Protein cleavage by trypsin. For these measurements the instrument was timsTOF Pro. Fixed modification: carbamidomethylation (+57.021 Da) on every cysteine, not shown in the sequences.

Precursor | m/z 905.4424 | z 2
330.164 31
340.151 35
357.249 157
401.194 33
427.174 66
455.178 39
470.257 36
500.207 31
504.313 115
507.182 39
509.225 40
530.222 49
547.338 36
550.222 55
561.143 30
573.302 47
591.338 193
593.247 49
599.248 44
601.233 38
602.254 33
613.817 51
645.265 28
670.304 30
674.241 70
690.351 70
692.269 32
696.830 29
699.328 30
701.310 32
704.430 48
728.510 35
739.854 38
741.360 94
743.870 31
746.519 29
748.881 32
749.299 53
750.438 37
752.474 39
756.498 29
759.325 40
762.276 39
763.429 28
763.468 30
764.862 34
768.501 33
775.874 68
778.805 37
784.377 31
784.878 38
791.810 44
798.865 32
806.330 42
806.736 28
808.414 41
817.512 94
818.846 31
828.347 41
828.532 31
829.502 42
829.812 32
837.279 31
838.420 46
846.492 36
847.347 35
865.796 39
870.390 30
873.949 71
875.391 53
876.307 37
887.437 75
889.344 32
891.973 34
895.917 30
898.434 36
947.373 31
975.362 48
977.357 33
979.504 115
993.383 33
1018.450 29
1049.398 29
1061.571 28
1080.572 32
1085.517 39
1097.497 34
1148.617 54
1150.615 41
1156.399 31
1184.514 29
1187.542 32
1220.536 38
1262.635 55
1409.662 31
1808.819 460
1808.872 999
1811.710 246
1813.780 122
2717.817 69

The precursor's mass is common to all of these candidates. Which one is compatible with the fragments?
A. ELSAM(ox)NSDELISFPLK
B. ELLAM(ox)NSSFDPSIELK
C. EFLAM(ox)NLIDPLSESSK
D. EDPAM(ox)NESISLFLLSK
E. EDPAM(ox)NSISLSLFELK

A
Count the b and y ions that match: 11 for A, 1 for B, 0 for C, 2 for D and 1 for E.

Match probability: 99%
Labelled peaks: 330.164 b_3, 357.249 y_3, 401.194 b_4, 504.313 y_4, 530.222 b_5-H2O, 591.338 y_5, 645.265 b_6-NH3, 696.830 y_12-NH3++, 704.430 y_6, 749.299 b_7, 775.874 y_14-NH3++, 784.377 y_14++, 784.878 y_14++ iso1, 817.512 y_7, 975.362 b_9-H2O, 993.383 b_9, 1061.571 y_9, 1148.617 y_10, 1262.635 y_11, 1409.662 y_12